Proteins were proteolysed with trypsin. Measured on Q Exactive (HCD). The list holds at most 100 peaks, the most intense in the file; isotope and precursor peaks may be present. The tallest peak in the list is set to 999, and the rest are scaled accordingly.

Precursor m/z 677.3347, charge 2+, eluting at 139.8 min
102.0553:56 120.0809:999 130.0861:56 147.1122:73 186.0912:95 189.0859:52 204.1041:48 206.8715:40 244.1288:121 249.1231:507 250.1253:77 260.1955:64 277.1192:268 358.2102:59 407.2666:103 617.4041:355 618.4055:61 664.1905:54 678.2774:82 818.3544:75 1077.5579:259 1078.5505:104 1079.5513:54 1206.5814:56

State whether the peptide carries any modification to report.
No modification to report.

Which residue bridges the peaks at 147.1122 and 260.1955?
It works out to 113.0833, which fits leucine or isoleucine (L/I) (residue mass 113.0841).

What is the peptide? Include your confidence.
FESEEDPLFLK, probability 0.99

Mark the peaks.
120.08	immonium F
249.12	a2
617.40	y5
277.12	b2
1077.56	y9
407.27	y3
250.13	a2 M+1
147.11	y1
260.20	y2
618.41	y5 M+1
358.21	y6-NH3 2+
102.06	immonium E
130.09	y1-NH3
1206.58	y10

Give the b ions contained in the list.
b2.

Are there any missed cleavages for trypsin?
No, none.

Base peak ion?
It is immonium F at m/z 120.0809: the immonium ion of phenylalanine.